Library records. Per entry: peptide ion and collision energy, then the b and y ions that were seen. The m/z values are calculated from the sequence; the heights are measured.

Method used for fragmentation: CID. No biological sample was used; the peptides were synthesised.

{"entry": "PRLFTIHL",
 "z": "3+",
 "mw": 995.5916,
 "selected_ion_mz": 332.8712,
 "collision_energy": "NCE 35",
 "masses": [127.584, 132.102, 184.126, 242.150, 254.161, 257.660, 269.161, 308.184, 315.684, 364.726, 367.245, 372.226, 382.245, 433.256, 450.277, 483.293, 514.314, 615.361, 630.361, 728.445],
 "heights": [2, 60, 4, 18, 24, 25, 22, 16, 5, 7, 24, 5, 33, 100, 18, 80, 16, 5, 4, 13],
 "ion": ["b2 2+", "y1", "b3 2+", "y4 2+", "b2", "b4 2+", "y2", "b5 2+", "y5 2+", "b6 2+", "b3", "y6 2+", "y3", "b7 2+", "y7 2+", "y4", "b4", "b5", "y5", "b6"]}

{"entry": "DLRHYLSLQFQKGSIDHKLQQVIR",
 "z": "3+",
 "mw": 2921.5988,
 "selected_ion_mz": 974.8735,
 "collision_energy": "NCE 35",
 "masses": [385.219, 443.233, 499.775, 511.317, 515.330, 563.804, 637.338, 643.389, 668.888, 685.342, 697.399, 701.367, 756.473, 761.447, 765.415, 793.926, 798.426, 825.476, 837.442, 884.568, 885.458, 893.984, 899.010, 951.497, 963.039, 998.542, 1019.581, 1021.627, 1063.097, 1084.074, 1119.640, 1126.600, 1136.653, 1140.616, 1201.171, 1204.645, 1249.738, 1268.675, 1269.701, 1273.669, 1336.770, 1374.751, 1393.791, 1401.727, 1521.886, 1529.822, 1901.987],
 "heights": [6, 3, 3, 23, 6, 10, 3, 16, 3, 3, 10, 6, 42, 16, 6, 6, 19, 3, 6, 39, 23, 26, 16, 77, 23, 13, 16, 100, 13, 19, 13, 19, 29, 10, 6, 10, 13, 3, 23, 13, 13, 23, 35, 13, 6, 10, 10],
 "ion": ["b3", "b7 2+", "b8 2+", "y8 2+", "y4", "b9 2+", "b10 2+", "y5", "y11 2+", "b5", "y12 2+", "b11 2+", "y6", "y13 2+", "b12 2+", "b13 2+", "b6", "y14 2+", "b14 2+", "y7", "b7", "b15 2+", "y15 2+", "b16 2+", "y16 2+", "b8", "y17 2+", "y8", "y18 2+", "b18 2+", "y19 2+", "b9", "y9", "b19 2+", "y20 2+", "b20 2+", "y10", "b21 2+", "y21 2+", "b10", "y11", "b23 2+", "y12", "b11", "y13", "b12", "b16"]}

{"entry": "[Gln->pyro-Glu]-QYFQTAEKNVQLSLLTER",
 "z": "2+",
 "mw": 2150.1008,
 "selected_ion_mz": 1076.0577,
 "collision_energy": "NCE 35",
 "masses": [405.209, 422.171, 518.293, 550.230, 596.785, 631.377, 651.277, 660.815, 715.404, 717.357, 718.409, 722.314, 750.923, 760.873, 801.446, 817.415, 831.493, 851.357, 865.476, 873.957, 924.481, 939.010, 959.552, 979.452, 989.002, 1020.542, 1058.620, 1093.495, 1172.663, 1192.563, 1300.758, 1320.622, 1429.801, 1433.706, 1500.838, 1520.738, 1601.886, 1633.822, 1729.944, 1746.906, 1976.996],
 "heights": [10, 8, 21, 6, 1, 13, 35, 1, 3, 1, 37, 6, 7, 2, 10, 7, 48, 7, 9, 3, 1, 15, 67, 3, 2, 9, 86, 11, 100, 13, 63, 5, 36, 3, 24, 2, 12, 3, 2, 3, 3],
 "ion": ["y3", "b3", "y4", "b4", "b10 2+", "y5", "b5", "b11 2+", "y12 2+", "b12 2+", "y6", "b6", "y13 2+", "b13 2+", "y14 2+", "b14 2+", "y7", "b7", "y15 2+", "b15 2+", "b16 2+", "y16 2+", "y8", "b8", "b17 2+", "y17 2+", "y9", "b9", "y10", "b10", "y11", "b11", "y12", "b12", "y13", "b13", "y14", "b14", "y15", "b15", "b17"]}